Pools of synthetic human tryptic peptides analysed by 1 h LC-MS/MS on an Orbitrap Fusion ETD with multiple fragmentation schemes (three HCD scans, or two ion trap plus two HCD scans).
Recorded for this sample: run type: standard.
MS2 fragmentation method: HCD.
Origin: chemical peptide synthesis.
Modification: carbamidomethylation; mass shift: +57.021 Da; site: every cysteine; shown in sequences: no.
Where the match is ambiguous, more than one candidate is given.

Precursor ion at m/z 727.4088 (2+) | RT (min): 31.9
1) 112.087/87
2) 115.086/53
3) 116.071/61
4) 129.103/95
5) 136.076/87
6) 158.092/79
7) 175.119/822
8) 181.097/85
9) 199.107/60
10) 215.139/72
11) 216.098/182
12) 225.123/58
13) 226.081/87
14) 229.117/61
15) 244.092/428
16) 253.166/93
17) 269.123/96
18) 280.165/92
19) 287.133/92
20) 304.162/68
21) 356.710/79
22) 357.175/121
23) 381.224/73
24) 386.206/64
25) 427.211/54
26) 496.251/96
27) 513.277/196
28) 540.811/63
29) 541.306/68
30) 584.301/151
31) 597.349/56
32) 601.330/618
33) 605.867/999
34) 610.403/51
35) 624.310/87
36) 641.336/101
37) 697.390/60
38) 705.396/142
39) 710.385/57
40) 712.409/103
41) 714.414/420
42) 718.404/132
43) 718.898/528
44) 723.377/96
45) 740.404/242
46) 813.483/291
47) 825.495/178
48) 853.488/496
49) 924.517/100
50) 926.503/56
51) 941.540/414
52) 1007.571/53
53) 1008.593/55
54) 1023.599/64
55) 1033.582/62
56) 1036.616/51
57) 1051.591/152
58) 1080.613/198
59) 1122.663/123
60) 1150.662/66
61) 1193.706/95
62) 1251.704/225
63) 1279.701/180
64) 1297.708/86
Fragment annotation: {"175.119": "y1 +R", "304.162": "y2 +E", "601.330": "y5 +PTV", "714.414": "y6 +L", "813.483": "y7 +V", "941.540": "y8 +Q", "605.867": "y10^2 +LR", "244.092": "b2 +NE", "357.175": "b3 +L", "513.277": "b4 +R", "641.336": "b5 +Q", "740.404": "b6 +V", "853.488": "b7 +L", "1051.591": "b9 +PT", "1150.662": "b10 +V", "1279.701": "b11 +E", "158.092": "y1-NH3", "287.133": "y2-NH3", "386.206": "y3-NH3", "584.301": "y5-NH3", "697.390": "y6-NH3", "924.517": "y8-NH3", "1080.613": "y9-NH3", "540.811": "y9-NH3^2", "1193.706": "y10-NH3", "597.349": "y10-NH3^2", "226.081": "b2-H2O", "496.251": "b4-NH3", "624.310": "b5-NH3", "723.377": "b6-NH3", "1033.582": "b9-H2O", "216.098": "a2", "712.409": "a6", "825.495": "a7", "1023.599": "a9", "1122.663": "a10", "1251.704": "a11", "718.404": "precursor-H2O^2", "718.898": "precursor-NH3^2", "181.097": "internal-PT-H2O", "199.107": "internal-PT", "229.117": "internal-VE", "112.087": "imm R-NH3"}
Call: NELRQVLPTVER
Conf.: 0.99
Formula: C62H108N20O20
Monoisotopic mass: 1452.8049 Da
Matched intensity: 85%
Backbone bonds with an ion: 9 of 11
Neutral mass: 1452.803 Da
Order taken from the database: N1-E2, P8-T9